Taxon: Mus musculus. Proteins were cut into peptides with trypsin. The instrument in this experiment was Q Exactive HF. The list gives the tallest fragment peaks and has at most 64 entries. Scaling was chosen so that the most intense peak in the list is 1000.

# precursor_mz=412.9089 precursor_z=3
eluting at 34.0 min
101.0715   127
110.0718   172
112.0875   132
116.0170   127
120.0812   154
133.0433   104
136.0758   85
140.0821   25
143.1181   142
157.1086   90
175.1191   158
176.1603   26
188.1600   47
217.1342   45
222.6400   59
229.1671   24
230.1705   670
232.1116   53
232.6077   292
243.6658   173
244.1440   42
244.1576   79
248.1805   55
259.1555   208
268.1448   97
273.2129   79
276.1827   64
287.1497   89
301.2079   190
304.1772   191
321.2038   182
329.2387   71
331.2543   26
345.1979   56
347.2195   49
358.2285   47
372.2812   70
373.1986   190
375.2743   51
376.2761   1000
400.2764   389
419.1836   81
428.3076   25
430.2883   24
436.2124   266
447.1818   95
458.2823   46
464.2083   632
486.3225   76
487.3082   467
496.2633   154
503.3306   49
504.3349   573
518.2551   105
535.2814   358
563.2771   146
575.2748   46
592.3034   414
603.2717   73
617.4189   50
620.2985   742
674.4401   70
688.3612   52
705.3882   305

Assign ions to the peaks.
101.0715 immonium Q, 112.0875 immonium R-NH3, 120.0812 immonium F, 133.0433 immonium C(cam), 230.1705 whole tag, 232.6077 b3++, 244.1576 y2-NH3++, 276.1827 a2, 287.1497 b2-NH3, 304.1772 b2, 376.2761 y1, 436.2124 a3, 447.1818 b3-NH3, 464.2083 b3, 486.3225 y2-H2O, 487.3082 y2-NH3, 504.3349 y2, 535.2814 a4, 563.2771 b4, 592.3034 a5, 603.2717 b5-NH3, 617.4189 y3, 620.2985 b5, 674.4401 y4

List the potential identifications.
RFC[Carbamidomethyl]VGLQK[TMT6plex]
Posterior probability: 99%

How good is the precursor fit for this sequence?
The expected m/z is 412.9077, making the error +3.0 ppm.

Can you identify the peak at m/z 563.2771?
m/z 563.2771 is b4: the first 4 residues (RFCV), charge 1+.